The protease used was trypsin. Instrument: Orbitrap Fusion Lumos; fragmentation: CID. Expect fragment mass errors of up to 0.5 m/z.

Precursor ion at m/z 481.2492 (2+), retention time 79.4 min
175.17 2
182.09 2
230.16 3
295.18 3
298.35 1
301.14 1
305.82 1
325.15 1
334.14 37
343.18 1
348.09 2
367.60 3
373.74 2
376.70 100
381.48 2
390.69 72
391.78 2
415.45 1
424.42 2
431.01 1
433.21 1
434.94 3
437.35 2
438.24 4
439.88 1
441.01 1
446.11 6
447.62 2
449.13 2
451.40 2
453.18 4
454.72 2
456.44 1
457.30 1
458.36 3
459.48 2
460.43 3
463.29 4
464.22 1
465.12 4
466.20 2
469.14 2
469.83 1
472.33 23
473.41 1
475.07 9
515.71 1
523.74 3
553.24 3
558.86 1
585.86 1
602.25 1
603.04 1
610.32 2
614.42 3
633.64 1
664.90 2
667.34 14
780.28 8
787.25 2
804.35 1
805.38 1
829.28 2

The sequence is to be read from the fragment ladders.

Taking the precursor at m/z 481.2492 with its charge of 2+, we get a neutral mass of 960.484 Da.

From the N-terminus, the b series, with one proton (1.007) as its origin:
b2 438.24: +437.23 = possibly A + H, after taking off the terminal +229.16
b3 553.24: +115.00 = D
b4 610.32: +57.08 = G
b5 667.34: +57.02 = G
b6 780.28: +112.94 = L/I
From the final b ion to the full peptide (MH+, water subtracted): 163.20 = Y

Reading, N- to C-terminus: [gap 437.23]DGGLY (unresolved stretches are given as masses). L is written for L/I.

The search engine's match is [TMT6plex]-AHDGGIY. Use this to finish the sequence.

- [TMT6plex]-AH: calculated 437.259, observed 437.23
The peptide's calculated mass is 960.487 Da.

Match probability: 95%
Fragment assignments: 390.69: b6++ | 334.14: y3-H2O or b5++ | 472.33: precursor-H2O++ | 667.34: b5 | 780.28: b6 | 438.24: b2 | 553.24: b3 | 295.18: y2 | 610.32: b4